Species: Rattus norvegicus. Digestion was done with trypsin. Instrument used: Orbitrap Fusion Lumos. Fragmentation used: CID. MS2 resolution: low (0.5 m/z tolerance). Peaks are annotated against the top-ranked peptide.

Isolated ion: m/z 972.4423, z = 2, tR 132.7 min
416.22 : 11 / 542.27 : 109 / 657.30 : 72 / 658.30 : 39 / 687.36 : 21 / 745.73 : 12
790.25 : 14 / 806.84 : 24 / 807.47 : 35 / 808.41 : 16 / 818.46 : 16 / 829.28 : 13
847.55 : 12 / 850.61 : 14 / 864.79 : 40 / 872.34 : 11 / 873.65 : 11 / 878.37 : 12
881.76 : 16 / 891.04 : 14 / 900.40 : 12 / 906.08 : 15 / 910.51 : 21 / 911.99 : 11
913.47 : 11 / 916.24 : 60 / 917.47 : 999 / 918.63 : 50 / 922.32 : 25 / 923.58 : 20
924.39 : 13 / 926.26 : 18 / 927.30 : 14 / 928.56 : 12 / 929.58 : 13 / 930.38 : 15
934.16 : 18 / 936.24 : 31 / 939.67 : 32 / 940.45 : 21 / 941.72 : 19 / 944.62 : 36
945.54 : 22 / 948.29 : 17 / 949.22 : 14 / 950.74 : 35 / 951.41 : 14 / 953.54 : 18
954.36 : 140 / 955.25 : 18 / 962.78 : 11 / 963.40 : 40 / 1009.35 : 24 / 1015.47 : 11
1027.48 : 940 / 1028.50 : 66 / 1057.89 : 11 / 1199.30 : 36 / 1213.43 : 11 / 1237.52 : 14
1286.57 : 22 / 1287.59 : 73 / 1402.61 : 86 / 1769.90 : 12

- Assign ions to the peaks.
  542.27,y4
657.30,y5
917.47,b7
918.63,b7 13C
963.40,precursor-18^2
1009.35,y9-18
1027.48,y9
1028.50,y9 13C
1286.57,y12
1287.59,b11
1402.61,b12

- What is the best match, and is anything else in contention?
  [TMT6plex]-EGIESGDPGTDDGRFY 0.99

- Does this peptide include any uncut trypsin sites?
  1 altogether: after R14.

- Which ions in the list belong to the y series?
  y4, y5, y9 and y12.

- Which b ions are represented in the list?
  b7, b11 and b12.

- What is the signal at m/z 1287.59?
  For m/z 1287.59, the assignment is b11: the first 11 residues (EGIESGDPGTD), charge 1+.